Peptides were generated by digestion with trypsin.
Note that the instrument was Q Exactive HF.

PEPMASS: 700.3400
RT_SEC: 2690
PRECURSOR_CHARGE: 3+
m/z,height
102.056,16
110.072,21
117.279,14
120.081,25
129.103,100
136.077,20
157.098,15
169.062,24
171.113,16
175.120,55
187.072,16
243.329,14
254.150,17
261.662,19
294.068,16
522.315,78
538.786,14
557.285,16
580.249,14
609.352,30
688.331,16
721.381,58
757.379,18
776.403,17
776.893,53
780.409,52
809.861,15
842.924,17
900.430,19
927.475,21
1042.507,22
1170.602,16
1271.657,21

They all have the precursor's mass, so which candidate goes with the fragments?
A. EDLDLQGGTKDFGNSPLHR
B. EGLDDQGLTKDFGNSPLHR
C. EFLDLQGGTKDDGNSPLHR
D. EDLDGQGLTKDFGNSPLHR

Option B.

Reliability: 0.90
Peak labels: y1 +R at 175.120; y4 +PLH at 522.315; y4^2 at 261.662; y5 +S at 609.352; y7 +GN at 780.409; y8 +F at 927.475; y9 +D at 1042.507; y10 +K at 1170.602; y11 +T at 1271.657; y13^2 +GL at 721.381; y15^2 +DQ at 842.924; y16^2 +D at 900.430; b2 +EG at 187.072; y14-18^2 at 776.403; y14-17^2 at 776.893; b2-18 at 169.062; a1 at 102.056; int. GL at 171.113; imm. H at 110.072; imm. F at 120.081